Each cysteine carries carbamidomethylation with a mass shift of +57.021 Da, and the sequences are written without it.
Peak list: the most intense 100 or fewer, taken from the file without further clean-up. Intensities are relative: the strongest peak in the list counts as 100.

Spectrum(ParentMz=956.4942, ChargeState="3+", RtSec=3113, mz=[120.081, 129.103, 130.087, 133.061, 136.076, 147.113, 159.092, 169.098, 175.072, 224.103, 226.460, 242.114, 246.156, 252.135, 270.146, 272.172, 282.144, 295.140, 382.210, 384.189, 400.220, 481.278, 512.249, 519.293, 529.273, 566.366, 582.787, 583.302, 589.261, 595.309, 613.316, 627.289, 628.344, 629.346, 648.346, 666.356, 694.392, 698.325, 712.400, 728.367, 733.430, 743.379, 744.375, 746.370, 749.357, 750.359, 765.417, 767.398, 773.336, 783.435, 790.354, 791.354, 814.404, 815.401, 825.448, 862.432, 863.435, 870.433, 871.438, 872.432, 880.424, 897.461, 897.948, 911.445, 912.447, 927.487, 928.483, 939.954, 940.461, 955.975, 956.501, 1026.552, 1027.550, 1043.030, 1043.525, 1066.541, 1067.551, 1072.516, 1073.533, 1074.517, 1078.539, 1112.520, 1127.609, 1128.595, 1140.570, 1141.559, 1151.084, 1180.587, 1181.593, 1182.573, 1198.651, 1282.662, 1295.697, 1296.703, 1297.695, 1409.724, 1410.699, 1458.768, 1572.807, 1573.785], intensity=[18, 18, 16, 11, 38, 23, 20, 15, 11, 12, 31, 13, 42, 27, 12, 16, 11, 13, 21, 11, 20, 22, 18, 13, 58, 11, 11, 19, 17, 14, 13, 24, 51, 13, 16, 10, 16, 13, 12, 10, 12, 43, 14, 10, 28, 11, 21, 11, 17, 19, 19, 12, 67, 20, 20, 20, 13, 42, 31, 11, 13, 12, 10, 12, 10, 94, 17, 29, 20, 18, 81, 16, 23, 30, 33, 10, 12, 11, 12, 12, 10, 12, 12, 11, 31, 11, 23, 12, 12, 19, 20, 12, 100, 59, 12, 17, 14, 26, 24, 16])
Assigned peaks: 246.156 = y2, 529.273 = y5, 628.344 = y6, 743.379 = y7, 814.404 = y8, 927.487 = y9, 1026.552 = y10, 1127.609 = y11, 1198.651 = y12, 1295.697 = y13, 648.346 = y13^2, 1458.768 = y14, 1043.030 = y21^2, 1078.539 = y22^2, 400.220 = b5, 712.400 = b9, 783.435 = b10, 1409.724 = b17, 1572.807 = b18, 512.249 = y5-NH3, 880.424 = y17-NH3^2, 382.210 = b5-H2O, 481.278 = b6-H2O, 595.309 = b8-H2O, 694.392 = b9-H2O, 765.417 = b10-H2O, 956.501 = precursor^3, 169.098 = int(AP), 252.135 = int(PAT-H2O), 270.146 = int(PAT), 120.081 = F immonium, 136.076 = Y immonium, 629.346 = y6 13C, 815.401 = y8 13C, 928.483 = y9 13C, 1043.525 = y21^2 13C, 1296.703 = y13 13C
Putative peptide: GATVAVGGVAPGGPGNFYPATVLADVPADAR
Match probability: 99%
Alternatives: nothing close
Modified residues: none
Theoretical neutral mass: 2866.4614 Da
Explained intensity: 53%
Cleavages seen: 14 of 30
Residues the ladder does not order: G1-A5, V6-V9, P11-F17, P27-D29, A30-R31

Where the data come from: Sample conditions: organism: Mycobacterium smegmatis; material: cell lysate immunoprecipitate; treatment: anti-FLAG pull-down; time: 12 h growth. Digested with trypsin. Spectra from orbitrap, fragmentation method HCD.